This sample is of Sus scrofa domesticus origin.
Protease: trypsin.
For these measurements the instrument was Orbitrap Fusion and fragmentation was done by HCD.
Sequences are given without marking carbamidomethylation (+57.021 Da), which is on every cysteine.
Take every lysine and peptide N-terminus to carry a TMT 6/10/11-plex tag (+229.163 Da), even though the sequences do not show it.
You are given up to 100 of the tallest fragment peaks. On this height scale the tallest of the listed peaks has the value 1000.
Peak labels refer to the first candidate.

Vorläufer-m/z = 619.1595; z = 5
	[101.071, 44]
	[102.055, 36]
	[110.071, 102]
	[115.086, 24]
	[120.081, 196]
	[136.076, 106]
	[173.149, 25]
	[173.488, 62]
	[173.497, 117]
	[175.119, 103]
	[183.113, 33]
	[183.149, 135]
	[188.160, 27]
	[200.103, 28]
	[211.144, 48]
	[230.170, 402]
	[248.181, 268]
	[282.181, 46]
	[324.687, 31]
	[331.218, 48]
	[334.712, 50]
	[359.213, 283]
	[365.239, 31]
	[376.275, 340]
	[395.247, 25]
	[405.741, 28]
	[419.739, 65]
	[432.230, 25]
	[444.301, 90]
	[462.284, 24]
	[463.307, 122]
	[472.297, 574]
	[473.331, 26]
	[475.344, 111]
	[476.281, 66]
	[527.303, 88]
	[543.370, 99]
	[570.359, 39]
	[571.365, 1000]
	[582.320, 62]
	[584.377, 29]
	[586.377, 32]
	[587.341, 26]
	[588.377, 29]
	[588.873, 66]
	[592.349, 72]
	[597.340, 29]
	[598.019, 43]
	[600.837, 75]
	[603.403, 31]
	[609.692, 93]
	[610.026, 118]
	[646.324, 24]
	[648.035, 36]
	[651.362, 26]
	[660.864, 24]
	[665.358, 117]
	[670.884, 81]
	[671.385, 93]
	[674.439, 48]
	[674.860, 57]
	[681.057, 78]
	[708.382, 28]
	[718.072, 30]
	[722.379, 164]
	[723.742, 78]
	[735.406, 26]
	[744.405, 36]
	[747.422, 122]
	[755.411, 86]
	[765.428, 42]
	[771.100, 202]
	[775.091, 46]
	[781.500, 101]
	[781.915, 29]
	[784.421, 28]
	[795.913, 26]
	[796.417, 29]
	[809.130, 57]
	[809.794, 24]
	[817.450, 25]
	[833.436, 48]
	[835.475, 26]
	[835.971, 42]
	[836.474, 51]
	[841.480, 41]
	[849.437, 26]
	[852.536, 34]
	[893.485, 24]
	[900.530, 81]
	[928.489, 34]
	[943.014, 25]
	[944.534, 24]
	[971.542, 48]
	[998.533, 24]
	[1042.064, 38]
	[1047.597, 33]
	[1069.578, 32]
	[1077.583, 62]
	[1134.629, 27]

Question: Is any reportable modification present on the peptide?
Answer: Negative.

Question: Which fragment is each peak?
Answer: y1 = 376.275; y2 = 475.344; y3 = 603.403; y4 = 674.439; y6 = 900.530; y7 = 1047.597; y9++ = 670.884; y10++ = 735.406; y11+++ = 609.692; y12++ = 971.542; y12+++ = 648.035; y13+++ = 681.057; y14+++ = 723.742; y15+++ = 747.422; y16+++ = 771.100; b1 = 359.213; b2 = 472.297; b3 = 571.365; b5 = 781.500; b6 = 852.536; y3-NH3 = 586.377; a1 = 331.218; a2 = 444.301; a3 = 543.370; internal PI-CO = 183.149; internal AQ = 200.103; internal PI = 211.144; internal PIA = 282.181; Q immonium = 101.071; E immonium = 102.055; H immonium = 110.071; F immonium = 120.081; whole tag = 230.170; y11+++ 13C = 610.026; y9++ 13C = 671.385

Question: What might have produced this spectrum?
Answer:
1. ELVPIAAQVDKEHRFPEAQVK: probable

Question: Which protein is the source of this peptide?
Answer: Short-chain specific acyl-CoA dehydrogenase, mitochondrial (ACADS, P79273), residues 52 to 72 (other genes whose proteins hold it: 6).

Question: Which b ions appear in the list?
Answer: b1, b2, b3, b5 and b6.

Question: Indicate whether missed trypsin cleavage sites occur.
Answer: missed=2; after K11 and R14.